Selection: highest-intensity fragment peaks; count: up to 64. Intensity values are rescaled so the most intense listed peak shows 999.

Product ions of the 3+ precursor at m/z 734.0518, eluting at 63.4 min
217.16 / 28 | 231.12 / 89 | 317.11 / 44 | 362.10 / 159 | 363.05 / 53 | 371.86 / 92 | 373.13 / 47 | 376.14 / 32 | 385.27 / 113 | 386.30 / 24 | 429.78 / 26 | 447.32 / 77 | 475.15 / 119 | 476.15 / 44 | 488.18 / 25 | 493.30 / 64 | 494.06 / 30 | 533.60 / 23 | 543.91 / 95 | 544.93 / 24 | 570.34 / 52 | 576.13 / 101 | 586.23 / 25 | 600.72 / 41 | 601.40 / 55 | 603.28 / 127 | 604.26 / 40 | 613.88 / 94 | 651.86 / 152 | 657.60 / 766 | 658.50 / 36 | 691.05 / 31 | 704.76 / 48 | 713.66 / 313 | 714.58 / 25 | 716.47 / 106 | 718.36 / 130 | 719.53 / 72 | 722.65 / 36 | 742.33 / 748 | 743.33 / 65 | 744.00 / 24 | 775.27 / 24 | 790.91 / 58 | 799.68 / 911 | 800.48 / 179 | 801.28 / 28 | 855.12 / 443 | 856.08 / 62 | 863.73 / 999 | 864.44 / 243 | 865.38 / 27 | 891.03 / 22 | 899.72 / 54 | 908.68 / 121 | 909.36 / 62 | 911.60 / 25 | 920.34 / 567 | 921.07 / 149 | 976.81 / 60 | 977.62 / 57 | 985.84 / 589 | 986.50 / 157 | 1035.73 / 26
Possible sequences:
1) MVMIQDGPQNTGADK[TMT6plex]PLR	near certain
Mass error: -0.3 ppm
Source protein: Far upstream element-binding protein 1 (FUBP1, Q96AE4)
Position in protein: 219-236
Taxon: Homo sapiens
Neutral mass: 2199.134 Da
Stretches of unproven order: M1-V2, P8-N10, G12-D14, P16-R18
What each peak is: 385.27 -> y3, 371.86 -> y4(2+), 493.30 -> y7(2+), 543.91 -> y8(2+), 713.66 -> y11(2+), 799.68 -> y13(2+), 863.73 -> y14(2+), 576.13 -> y14(3+), 920.34 -> y15(2+), 613.88 -> y15(3+), 985.84 -> y16(2+), 657.60 -> y16(3+), 231.12 -> b2, 362.10 -> b3, 475.15 -> b4, 603.28 -> b5, 718.36 -> b6, 775.27 -> b7, 908.68 -> b15(2+), 586.23 -> b5-NH3, 742.33 -> y12(2+) or y4, 363.05 -> b3+i, 386.30 -> y3+i, 476.15 -> b4+i, 604.26 -> b5+i, 719.53 -> b6+i

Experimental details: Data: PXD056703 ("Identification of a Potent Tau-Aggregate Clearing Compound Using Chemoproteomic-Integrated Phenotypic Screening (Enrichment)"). The specimen is from Homo sapiens. Sample conditions: strain: SH-SY5Y; material: cell lysate; extract: streptavidin enrichment of probe-labelled proteins. Enzymatic digestion was performed using trypsin. Mass spectrometer Orbitrap Fusion Lumos, fragmentation CID. Expect fragment mass errors of up to 0.5 m/z.